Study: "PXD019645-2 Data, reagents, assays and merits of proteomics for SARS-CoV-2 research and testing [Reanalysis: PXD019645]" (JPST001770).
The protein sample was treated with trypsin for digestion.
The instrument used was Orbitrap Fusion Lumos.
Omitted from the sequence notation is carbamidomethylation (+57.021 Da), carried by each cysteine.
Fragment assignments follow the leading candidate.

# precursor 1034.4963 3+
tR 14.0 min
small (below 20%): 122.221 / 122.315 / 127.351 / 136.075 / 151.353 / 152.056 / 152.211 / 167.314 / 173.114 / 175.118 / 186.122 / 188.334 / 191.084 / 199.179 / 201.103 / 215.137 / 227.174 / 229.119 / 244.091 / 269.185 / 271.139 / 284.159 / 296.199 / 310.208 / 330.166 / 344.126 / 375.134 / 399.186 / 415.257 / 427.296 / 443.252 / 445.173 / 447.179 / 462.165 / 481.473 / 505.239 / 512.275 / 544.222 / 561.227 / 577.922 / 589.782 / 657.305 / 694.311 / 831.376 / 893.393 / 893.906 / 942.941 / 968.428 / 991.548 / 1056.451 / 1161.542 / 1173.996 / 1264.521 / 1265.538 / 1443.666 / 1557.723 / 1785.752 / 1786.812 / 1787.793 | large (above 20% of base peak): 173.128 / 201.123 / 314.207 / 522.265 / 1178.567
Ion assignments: 175.12 (y1 +R); 522.27 (y4 +PSY); 694.31 (y6 +GD); 831.38 (y7 +H); 968.43 (y8 +H); 1178.57 (y10 +PI); 589.78 (y10(2+)); 1557.72 (y13 +DTY); 893.39 (y15(2+) +PM); 942.94 (y16(2+) +V); 201.12 (b2 +SL); 314.21 (b3 +L); 427.30 (b4 +L); 505.24 (y4-NH3); 1161.54 (y10-NH3); 296.20 (b3-H2O); 173.13 (a2); 199.18 (int LL-CO); 215.14 (int LT); 227.17 (int LL); 229.12 (int DI); 244.09 (int EN); 330.17 (int LTD); 344.13 (int PMD); 375.13 (int MEN); 443.25 (int LLTD); 445.17 (int PMDT); 462.17 (int SMEN); 657.31 (int PIHHGD); 136.08 (imm Y)
Top hit: SLLLTDISMENVPMDTYPIHHGDPSYR, 90%
Modified residues: none
Explained intensity: 75%
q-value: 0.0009
Measured neutral mass: 3100.467 Da
Residues the ladder does not order: S1-L2, T5-N11, P13-M14, D15-Y17, P18-I19, G22-D23, P24-Y26